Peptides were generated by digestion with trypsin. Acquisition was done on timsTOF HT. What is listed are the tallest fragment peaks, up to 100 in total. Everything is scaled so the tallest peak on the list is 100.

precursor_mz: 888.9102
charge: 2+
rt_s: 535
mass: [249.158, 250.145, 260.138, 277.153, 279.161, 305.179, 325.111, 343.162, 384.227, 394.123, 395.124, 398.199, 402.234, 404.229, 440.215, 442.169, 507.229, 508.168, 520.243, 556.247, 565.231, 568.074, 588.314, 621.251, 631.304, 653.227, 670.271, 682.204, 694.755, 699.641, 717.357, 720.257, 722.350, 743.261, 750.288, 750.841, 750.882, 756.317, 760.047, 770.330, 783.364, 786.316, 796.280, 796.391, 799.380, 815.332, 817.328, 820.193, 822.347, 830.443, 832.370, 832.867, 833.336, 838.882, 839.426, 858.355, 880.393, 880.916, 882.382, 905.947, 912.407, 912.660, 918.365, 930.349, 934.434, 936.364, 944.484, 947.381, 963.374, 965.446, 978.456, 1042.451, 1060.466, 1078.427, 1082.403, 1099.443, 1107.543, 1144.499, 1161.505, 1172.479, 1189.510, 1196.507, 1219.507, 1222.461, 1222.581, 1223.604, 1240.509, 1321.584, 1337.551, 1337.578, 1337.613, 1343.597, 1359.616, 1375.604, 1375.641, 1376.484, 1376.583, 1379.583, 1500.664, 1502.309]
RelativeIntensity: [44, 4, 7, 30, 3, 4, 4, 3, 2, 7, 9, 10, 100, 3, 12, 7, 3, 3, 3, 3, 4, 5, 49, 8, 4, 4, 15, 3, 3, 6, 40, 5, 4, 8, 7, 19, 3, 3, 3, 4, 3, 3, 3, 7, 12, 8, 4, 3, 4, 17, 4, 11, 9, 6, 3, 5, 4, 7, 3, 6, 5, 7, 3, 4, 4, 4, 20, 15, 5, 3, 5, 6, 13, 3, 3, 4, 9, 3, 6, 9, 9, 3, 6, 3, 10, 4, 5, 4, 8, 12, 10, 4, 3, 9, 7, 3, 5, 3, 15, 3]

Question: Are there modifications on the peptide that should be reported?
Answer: Yes: deamidation on N4.

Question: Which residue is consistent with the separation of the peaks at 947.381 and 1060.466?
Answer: Delta = 113.085; match: leucine or isoleucine (L/I) (residue mass 113.084).

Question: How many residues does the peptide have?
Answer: The peptide has 14 residues.

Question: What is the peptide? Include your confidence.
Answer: LYYN[Deamidated]DYNLEWPSAK
Assignment confidence: 99%

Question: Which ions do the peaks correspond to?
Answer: 249.158 [a2]; 277.153 [b2]; 305.179 [y3]; 384.227 [y4-18]; 394.123 [internal YN[Deamidated]D]; 402.234 [y4]; 440.215 [b3]; 508.168 [internal N[Deamidated]DYN]; 520.243 [internal YNLE]; 588.314 [y5]; 670.271 [b5]; 717.357 [y6]; 750.841 [y12(2+)]; 815.332 [b6-18]; 830.443 [y7]; 832.370 [y13(2+)]; 833.336 [b6]; 880.393 [precursor-17(2+)]; 930.349 [b7-17]; 944.484 [y8]; 947.381 [b7]; 1042.451 [b8-18]; 1060.466 [b8]; 1107.543 [y9]; 1161.505 [a9]; 1172.479 [b9-17]; 1189.510 [b9]; 1222.581 [y10]; 1337.613 [y11]; 1375.604 [b10]; 1500.664 [y12]

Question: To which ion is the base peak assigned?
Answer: You are looking at y4 at m/z 402.234, which corresponds to the last 4 residues (PSAK), charge 1+.

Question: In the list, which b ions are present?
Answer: b2, b3, b5, b6, b7, b8, b9 and b10.

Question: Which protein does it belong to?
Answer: Beta-xylanase (CHGG_03680, Q2H7X4), residues 152 to 165.

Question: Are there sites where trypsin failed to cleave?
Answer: It has none.